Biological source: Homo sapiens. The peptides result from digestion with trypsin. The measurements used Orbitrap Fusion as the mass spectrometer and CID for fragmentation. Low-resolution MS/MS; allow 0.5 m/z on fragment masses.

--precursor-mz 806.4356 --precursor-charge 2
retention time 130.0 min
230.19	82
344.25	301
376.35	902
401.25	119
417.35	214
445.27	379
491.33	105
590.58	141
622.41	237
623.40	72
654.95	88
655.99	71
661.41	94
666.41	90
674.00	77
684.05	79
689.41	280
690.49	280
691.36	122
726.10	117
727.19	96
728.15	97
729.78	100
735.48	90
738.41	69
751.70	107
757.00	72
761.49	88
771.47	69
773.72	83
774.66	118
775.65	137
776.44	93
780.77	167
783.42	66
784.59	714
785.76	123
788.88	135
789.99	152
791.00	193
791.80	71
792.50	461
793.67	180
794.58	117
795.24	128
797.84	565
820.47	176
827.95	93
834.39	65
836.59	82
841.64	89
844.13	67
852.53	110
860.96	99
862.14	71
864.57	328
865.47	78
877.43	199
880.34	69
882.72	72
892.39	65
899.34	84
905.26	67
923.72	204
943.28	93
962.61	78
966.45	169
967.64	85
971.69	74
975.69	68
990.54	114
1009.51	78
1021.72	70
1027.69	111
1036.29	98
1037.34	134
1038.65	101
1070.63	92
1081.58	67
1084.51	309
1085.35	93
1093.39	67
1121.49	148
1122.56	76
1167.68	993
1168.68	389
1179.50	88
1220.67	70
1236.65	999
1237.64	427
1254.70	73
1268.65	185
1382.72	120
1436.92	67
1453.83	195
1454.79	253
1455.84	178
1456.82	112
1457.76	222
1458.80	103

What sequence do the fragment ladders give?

A neutral mass of 1610.857 Da follows from the precursor at m/z 806.4356 with charge 2+.

From the C-terminus, the y series, with water plus one proton (19.018) as its origin:
y1 376.35: +357.33 = K(+229.16)
y2 491.33: +114.98 = D
y3 622.41: +131.08 = M
y4 735.48: +113.07 = L/I
y5 792.50: +57.02 = G
y7 1070.63: +278.13 = a gap that fits D + Y, or F + M, or M + M(+15.99) (order open)
y8 1167.68: +97.05 = P
y9 1268.65: +100.97 = T
MH+ exceeds the last y ion by 343.21, corresponding to N with the terminal +229.16

The b ions, taken from the N-terminus, build up from a proton (1.007):
b1 344.25: +343.24 = N with the terminal +229.16
b2 445.27: +101.02 = T
b4 689.41: +244.14 = a gap that fits D + E, or F + P, or L/I + M, or M(+15.99) + P (order open)
b5 820.47: +131.06 = M
b6 877.43: +56.96 = G
b7 990.54: +113.11 = L/I
b8 1121.49: +130.95 = M
b9 1236.65: +115.16 = D
Subtract the last b ion from the whole peptide (MH+, less water): 357.20 = K(+229.16)

Given the precursor mass, the b ion at 689.41 and the y ion at 1070.63 break bonds that are 147.17 apart: F

The matched peptide is [TMT6plex]-NTPFMGIMDK[TMT6plex], calculated mass 1610.857 Da. The masses do not tell L from I, so that choice is not read from the ladders.

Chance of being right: 99%
Assignments: 344.25 = b1 | 376.35 = y1 | 417.35 = a2 | 445.27 = b2 | 491.33 = y2 | 622.41 = y3 | 623.40 = y3 isotope | 661.41 = a4 | 689.41 = b4 | 735.48 = y4 | 792.50 = y5 | 793.67 = y5 isotope | 797.84 = precursor-H2O++ | 820.47 = b5 | 877.43 = b6 | 962.61 = a7 | 990.54 = b7 | 1070.63 = y7 | 1121.49 = b8 | 1122.56 = b8 isotope | 1167.68 = y8 | 1168.68 = y8 isotope | 1236.65 = b9 | 1237.64 = b9 isotope | 1268.65 = y9